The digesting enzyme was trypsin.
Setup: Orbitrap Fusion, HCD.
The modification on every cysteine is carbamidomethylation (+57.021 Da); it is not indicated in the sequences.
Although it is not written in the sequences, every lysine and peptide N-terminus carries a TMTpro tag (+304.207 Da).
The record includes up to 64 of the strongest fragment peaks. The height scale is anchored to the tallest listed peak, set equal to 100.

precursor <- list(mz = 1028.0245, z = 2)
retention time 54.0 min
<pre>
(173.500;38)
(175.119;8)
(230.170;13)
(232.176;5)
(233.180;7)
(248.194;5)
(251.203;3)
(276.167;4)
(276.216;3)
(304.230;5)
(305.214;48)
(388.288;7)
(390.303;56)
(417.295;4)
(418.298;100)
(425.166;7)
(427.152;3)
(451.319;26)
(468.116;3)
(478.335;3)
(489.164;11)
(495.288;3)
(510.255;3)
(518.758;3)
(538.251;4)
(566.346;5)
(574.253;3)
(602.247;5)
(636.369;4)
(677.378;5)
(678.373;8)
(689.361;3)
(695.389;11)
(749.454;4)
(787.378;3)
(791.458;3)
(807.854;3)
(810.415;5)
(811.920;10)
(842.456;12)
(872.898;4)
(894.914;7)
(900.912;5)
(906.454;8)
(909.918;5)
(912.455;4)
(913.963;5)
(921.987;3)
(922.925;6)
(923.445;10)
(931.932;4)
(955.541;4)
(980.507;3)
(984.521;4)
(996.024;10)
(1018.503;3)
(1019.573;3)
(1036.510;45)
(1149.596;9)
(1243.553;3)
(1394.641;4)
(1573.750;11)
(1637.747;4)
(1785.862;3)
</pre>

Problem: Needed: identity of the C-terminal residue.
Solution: K, lysine.

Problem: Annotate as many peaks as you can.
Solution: 451.319 = y1 | 566.346 = y2 | 695.389 = y3 | 810.415 = y4 | 1036.510 = y6 | 518.758 = y6^2 | 1149.596 = y7 | 1637.747 = y11 | 418.298 = b1 | 906.454 = b5 | 677.378 = y3-H2O | 1018.503 = y6-H2O | 1573.750 = y11-CH4SO | 842.456 = b5-CH4SO | 955.541 = b6-CH4SO | 390.303 = a1 | 996.024 = p-CH4SO^2 | 489.164 = int(PM[Oxidation]ED) | 602.247 = int(PM[Oxidation]EDI) | 305.214 = whole tag

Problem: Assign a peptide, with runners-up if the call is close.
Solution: IPM[Oxidation]EDIPEDEDK (confidence 0.99)

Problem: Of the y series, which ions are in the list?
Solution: y1, y2, y3, y4, y6, y7 and y11.